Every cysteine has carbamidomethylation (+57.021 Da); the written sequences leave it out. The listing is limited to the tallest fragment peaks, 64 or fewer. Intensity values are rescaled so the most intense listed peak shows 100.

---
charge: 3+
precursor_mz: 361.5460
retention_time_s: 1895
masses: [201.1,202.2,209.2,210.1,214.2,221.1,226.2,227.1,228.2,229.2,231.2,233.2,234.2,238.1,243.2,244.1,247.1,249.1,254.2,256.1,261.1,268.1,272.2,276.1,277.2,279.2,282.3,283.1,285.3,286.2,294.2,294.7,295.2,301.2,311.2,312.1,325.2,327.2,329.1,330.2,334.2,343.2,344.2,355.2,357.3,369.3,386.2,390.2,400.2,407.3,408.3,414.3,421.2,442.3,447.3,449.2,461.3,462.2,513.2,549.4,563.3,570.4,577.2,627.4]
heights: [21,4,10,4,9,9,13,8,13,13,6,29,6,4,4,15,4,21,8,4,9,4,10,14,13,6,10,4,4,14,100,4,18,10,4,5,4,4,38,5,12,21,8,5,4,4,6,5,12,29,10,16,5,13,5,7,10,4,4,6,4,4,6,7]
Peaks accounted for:
mz,ion
294.2,y2
407.3,y3
570.4,y4
627.4,y5
228.2,b2
343.2,b3
513.2,b5
408.3,y3 13C
Possible sequences:
* VKDIGYIFK | 0.99
Formula: C53H83N11O13
Theoretical neutral mass: 1081.6172 Da
Precursor mass error: -0.9 ppm
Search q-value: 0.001
Protein match: Retinoblastoma-associated protein (RB1, P06400)
Residues: 419-427
Neutral mass: 1081.616 Da

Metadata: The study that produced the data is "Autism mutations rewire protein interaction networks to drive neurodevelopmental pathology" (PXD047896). The analysed material came from Homo sapiens. Sample conditions: method: Orbitrap Fusion Lumos, label-free. Proteins were digested with trypsin. The peptide ions were fragmented by HCD. Fragment tolerance: 0.5 m/z.